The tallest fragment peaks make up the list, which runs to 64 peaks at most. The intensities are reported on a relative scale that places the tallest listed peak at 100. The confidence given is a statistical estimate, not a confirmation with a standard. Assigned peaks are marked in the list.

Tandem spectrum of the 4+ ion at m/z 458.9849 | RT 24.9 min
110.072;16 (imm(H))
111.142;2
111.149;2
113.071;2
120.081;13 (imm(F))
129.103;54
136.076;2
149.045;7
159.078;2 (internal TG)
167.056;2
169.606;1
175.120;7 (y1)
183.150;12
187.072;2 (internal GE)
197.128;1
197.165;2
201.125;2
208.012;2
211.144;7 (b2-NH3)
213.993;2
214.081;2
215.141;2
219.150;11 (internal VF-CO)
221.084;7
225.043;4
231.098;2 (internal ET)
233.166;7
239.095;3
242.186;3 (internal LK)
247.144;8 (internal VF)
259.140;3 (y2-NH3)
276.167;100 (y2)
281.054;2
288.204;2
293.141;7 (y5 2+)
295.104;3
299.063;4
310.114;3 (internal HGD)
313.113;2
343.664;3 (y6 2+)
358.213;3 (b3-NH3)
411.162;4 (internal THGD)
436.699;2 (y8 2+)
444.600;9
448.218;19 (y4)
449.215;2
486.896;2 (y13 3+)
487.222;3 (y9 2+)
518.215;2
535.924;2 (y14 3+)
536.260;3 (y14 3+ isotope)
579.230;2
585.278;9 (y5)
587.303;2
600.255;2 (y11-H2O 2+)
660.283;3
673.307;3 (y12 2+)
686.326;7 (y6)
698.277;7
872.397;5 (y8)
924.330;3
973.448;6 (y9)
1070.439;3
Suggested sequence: KVFLKEDTGETHGDTR
Confidence: high
Modifications: none; Share of listed intensity explained: 62%; Bond coverage: 10 of 15; Source protein: Serum response factor-binding protein 1 (SRFBP1, Q8NEF9); Organism: Homo sapiens; Residues the ladder does not order: K1-V2, K5-D7, G9-E10, G13-D14

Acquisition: The analysed material came from Homo sapiens. Precursors were fragmented using HCD.